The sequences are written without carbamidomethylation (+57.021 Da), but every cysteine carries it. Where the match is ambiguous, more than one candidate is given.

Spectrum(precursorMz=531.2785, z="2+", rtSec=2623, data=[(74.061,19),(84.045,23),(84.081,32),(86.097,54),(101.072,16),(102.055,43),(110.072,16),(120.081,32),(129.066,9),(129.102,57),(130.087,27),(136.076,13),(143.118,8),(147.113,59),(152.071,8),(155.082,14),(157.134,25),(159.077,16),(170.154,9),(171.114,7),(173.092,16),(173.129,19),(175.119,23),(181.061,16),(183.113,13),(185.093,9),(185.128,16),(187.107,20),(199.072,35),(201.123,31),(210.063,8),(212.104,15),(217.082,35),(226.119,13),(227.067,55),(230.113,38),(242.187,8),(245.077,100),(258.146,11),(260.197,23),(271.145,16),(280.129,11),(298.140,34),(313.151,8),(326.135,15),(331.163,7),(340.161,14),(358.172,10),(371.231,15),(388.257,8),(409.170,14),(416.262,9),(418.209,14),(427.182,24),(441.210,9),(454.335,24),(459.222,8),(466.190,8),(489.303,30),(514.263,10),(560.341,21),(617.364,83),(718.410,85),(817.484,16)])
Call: EDVTGATQLK - 99%
Modifications: none | Elemental formula: C44H76N12O18 | Theoretical neutral mass: 1060.5401 Da | Bonds covered: 8 of 9 | Organism: Caenorhabditis elegans | Precursor neutral mass: 1060.542 Da | Order taken from the database: E1-D2
Ions assigned: y1 at 147.113; y2 at 260.197; y3 at 388.257; y4 at 489.303; y5 at 560.341; y6 at 617.364; y7 at 718.410; y8 at 817.484; b2 at 245.077; y1-H2O at 129.102; y1-NH3 at 130.087; y2-H2O at 242.187; y3-NH3 at 371.231; b2-H2O at 227.067; b3-H2O at 326.135; b4-H2O at 427.182; a1 at 102.055; a2 at 217.082; int. GA at 129.066; int. AT-H2O at 155.082; int. TG at 159.077; int. AT at 173.092; int. VT-CO at 173.129; int. VT-H2O at 183.113; int. VT at 201.123; int. TQ-H2O at 212.104; int. TQ at 230.113; int. VTG at 258.146; int. TGAT at 331.163; int. GATQ at 358.172; Imm-T at 74.061; Imm-E-H2O at 84.045; Imm-K-NH3 at 84.081; Imm-L/I at 86.097; Imm-Q at 101.072

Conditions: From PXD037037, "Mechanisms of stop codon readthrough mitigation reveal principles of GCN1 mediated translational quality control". Species listed for the study: Caenorhabditis elegans and Homo sapiens. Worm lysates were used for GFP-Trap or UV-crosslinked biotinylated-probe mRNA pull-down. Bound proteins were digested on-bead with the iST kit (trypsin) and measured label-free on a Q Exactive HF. Enzyme used for proteolysis: trypsin. The spectra come from Q Exactive HF, and fragmentation was by HCD.